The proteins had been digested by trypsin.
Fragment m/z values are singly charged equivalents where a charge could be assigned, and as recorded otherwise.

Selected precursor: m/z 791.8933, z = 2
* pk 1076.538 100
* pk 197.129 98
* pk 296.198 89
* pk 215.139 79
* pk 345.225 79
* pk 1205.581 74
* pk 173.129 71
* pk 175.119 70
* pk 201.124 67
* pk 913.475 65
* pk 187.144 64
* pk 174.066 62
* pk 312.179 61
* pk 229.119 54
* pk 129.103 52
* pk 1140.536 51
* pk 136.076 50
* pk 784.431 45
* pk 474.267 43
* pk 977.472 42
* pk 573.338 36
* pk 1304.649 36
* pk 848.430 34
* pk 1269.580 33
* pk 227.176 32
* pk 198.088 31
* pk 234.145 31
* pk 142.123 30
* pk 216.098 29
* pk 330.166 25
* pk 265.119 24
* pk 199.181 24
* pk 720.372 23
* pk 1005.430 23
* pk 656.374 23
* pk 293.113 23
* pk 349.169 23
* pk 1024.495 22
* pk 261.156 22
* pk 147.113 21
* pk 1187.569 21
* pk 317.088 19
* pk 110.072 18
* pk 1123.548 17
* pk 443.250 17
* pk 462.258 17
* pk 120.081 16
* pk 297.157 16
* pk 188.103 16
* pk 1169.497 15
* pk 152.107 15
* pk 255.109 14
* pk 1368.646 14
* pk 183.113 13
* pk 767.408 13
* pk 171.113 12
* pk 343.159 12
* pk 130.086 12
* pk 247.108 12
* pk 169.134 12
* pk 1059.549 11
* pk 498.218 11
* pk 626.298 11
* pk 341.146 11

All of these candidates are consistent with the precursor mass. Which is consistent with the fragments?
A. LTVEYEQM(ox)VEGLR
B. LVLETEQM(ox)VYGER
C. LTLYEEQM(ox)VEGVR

Candidate A: LTVEYEQM(ox)VEGLR. Series b and y, matched ions: 12 for A, 2 for B and 4 for C.

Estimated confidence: 99%
Marked peaks:
- Imm-Y, 136.08
- y1, 175.12
- a2, 187.14
- b2-H2O, 197.13
- b2, 215.14
- b3-H2O, 296.20
- internal TVE, 330.17
- y3, 345.23
- b4, 443.25
- y4, 474.27
- y5, 573.34
- y6-CH4SO, 656.37
- y6, 720.37
- y7-CH4SO, 784.43
- y7, 848.43
- y8-CH4SO, 913.48
- y8, 977.47
- y9-CH4SO, 1076.54
- y9, 1140.54
- y10-CH4SO, 1205.58
- y10, 1269.58
- y11-CH4SO, 1304.65
- y11, 1368.65